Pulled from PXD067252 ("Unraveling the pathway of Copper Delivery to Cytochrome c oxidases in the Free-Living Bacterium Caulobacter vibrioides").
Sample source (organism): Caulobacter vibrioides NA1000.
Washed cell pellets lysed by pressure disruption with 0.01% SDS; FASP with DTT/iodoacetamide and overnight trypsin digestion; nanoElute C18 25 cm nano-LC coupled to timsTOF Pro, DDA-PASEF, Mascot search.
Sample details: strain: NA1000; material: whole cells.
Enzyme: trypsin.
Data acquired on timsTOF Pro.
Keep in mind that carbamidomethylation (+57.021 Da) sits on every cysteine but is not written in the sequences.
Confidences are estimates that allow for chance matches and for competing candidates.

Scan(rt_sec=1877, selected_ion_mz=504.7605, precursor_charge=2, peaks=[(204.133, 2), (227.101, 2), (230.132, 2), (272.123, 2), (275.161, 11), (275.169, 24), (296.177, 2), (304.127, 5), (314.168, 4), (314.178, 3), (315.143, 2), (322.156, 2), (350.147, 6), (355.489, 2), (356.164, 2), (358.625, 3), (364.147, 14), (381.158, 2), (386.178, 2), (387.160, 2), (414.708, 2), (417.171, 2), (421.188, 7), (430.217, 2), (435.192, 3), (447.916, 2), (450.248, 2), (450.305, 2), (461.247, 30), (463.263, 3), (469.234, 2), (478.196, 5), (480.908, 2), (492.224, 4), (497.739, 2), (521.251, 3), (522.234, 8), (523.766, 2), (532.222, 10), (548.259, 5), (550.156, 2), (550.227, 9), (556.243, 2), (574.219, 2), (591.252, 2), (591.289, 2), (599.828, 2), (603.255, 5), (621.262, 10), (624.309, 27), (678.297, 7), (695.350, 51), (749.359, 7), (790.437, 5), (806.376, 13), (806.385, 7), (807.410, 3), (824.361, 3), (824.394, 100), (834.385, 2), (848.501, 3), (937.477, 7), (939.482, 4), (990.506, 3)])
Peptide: ALEAYWAGK - confident
Mods: none | Precursor error: -1.2 ppm | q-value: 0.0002 | Protein's organism: Caulobacter vibrioides
Marked peaks: 824.394 y7 | 695.350 y6 | 461.247 y4 | 624.309 y5 | 275.169 y3 | 364.147 int EAY | 550.227 int EAYW | 806.385 y7-H2O | 937.477 y8 | 350.147 int YW | 492.224 int AYWA | 314.168 b3 | 204.133 y2 | 315.143 int WAG | 469.234 y8^2+